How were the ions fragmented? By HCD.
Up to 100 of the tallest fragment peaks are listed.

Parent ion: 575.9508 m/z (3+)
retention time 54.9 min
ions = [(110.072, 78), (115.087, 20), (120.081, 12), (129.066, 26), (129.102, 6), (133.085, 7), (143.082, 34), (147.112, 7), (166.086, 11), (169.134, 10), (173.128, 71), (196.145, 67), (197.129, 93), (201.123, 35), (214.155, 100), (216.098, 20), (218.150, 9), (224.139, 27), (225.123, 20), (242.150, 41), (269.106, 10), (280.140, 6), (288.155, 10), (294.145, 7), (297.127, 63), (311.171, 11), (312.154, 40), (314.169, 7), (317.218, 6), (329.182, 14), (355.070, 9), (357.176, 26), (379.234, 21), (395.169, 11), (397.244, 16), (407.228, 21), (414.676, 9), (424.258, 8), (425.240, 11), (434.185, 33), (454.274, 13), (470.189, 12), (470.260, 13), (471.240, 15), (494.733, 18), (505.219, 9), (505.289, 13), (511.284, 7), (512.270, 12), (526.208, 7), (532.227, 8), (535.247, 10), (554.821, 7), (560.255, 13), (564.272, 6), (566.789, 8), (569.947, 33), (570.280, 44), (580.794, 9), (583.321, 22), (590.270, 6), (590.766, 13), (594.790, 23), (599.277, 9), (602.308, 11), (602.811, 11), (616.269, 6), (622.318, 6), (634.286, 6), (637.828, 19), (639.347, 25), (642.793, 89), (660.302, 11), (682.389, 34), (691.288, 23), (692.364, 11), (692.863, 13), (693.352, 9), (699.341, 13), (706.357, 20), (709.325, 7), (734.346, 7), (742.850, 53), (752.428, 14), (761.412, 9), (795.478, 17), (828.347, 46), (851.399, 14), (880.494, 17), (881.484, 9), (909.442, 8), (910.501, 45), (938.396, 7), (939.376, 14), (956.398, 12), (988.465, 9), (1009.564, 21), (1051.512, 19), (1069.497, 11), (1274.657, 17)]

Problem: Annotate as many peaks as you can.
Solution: 110.072 [H immonium], 115.087 [internal AA-CO], 120.081 [F immonium], 143.082 [internal AA], 166.086 [y1], 173.128 [internal IS-CO], 201.123 [internal IS], 214.155 [a2], 216.098 [internal SQ], 224.139 [b2-H2O], 225.123 [b2-NH3], 242.150 [b2], 269.106 [internal HM], 280.140 [internal AAH], 288.155 [internal SLS], 297.127 [y2], 311.171 [b3-H2O], 312.154 [b3-NH3], 329.182 [b3], 395.169 [internal HDAA], 414.676 [y7²⁺], 424.258 [b4-H2O], 425.240 [b4-NH3], 434.185 [y3], 470.189 [y8-NH3²⁺], 505.219 [y4], 511.284 [b5-H2O], 512.270 [b5-NH3], 535.247 [y9²⁺], 566.789 [b10-H2O²⁺], 569.947 [prec-H2O³⁺], 570.280 [prec-NH3³⁺], 590.270 [y10-H2O²⁺], 590.766 [y10-NH3²⁺], 599.277 [y10²⁺], 602.308 [b11-H2O²⁺], 602.811 [b11-H2O²⁺ isotope], 634.286 [y11-NH3²⁺], 637.828 [b12-H2O²⁺], 639.347 [b6-H2O], 642.793 [y11²⁺], 691.288 [y6], 699.341 [y12²⁺], 706.357 [b13-H2O²⁺], 742.850 [y13²⁺], 752.428 [b7-H2O], 828.347 [y7], 880.494 [b8-H2O], 938.396 [y8-H2O], 939.376 [y8-NH3], 956.398 [y8], 1069.497 [y9], 1274.657 [b12-H2O]

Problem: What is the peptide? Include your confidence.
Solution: QISLSQLQHDAAHMF 99%